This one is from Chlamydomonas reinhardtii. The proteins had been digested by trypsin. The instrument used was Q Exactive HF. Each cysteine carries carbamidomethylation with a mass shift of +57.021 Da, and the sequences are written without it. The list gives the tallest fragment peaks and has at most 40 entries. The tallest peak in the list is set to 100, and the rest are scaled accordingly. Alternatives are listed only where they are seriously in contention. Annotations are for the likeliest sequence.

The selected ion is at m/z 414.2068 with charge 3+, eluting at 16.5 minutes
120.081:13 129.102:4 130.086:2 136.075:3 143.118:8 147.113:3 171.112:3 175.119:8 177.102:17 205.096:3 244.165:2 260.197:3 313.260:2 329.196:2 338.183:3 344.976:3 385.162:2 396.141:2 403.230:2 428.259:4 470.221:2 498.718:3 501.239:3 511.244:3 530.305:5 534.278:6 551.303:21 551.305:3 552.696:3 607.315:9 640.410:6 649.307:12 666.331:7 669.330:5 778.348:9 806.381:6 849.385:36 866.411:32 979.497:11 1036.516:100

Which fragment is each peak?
{"120.08": "imm F", "136.08": "imm Y", "143.12": "internal-GI-28", "171.11": "internal-GI", "175.12": "y1", "177.10": "a2", "205.10": "b2", "338.18": "y2", "534.28": "y4-17", "551.31": "y4", "649.31": "y5-17", "666.33": "y5", "778.35": "y6-17", "849.39": "y7-17", "866.41": "y7", "979.50": "y8", "1036.52": "y9"}

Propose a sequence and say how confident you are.
GFGIAEDGRYR
Probability: 99%